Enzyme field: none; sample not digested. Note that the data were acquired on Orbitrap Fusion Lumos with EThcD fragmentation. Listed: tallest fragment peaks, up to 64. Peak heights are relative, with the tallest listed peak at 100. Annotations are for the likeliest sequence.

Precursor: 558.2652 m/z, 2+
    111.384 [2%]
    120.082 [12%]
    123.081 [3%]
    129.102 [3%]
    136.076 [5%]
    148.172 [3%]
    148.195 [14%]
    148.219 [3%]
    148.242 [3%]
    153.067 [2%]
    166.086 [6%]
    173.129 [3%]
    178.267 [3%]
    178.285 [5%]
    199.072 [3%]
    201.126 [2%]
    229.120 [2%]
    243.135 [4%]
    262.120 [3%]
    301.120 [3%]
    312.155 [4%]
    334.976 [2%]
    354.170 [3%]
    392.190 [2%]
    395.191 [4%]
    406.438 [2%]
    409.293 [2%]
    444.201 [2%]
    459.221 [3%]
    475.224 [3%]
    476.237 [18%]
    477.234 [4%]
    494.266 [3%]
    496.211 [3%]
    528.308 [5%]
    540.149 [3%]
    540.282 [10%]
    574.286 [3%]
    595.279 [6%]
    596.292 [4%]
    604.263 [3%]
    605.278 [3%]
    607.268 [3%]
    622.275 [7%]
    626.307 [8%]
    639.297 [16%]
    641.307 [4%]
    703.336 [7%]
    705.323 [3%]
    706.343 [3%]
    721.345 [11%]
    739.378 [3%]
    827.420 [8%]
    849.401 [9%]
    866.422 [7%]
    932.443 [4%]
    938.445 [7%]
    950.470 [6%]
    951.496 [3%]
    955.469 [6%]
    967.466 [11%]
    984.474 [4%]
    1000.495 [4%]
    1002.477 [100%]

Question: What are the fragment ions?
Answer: {"y1 +F": 166.09, "y3 +QT": 395.19, "y4 +V": 494.27, "z5": 641.31, "b5": 622.28, "b6 +V": 721.35, "b7 +Q": 849.40, "c4": 476.24, "c5 +Y": 639.30, "c7 +VQ": 866.42, "c8 +T": 967.47, "y4-NH3": 477.23, "b2-H2O": 199.07, "b3-H2O": 312.16, "b5-H2O": 604.26, "b6-H2O": 703.34, "b8-H2O": 932.44, "imm. F": 120.08, "imm. Y": 136.08}

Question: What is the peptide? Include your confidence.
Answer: ESIEYVQTF (confidence 99%)

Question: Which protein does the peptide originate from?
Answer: Serine/threonine-protein phosphatase 4 regulatory subunit 3B (PPP4R3B, Q5MIZ7), residues 664 to 672 (shared; other genes: 1).

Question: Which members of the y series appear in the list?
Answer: y1, y3 and y4.

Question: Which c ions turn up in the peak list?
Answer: c4, c5, c7 and c8.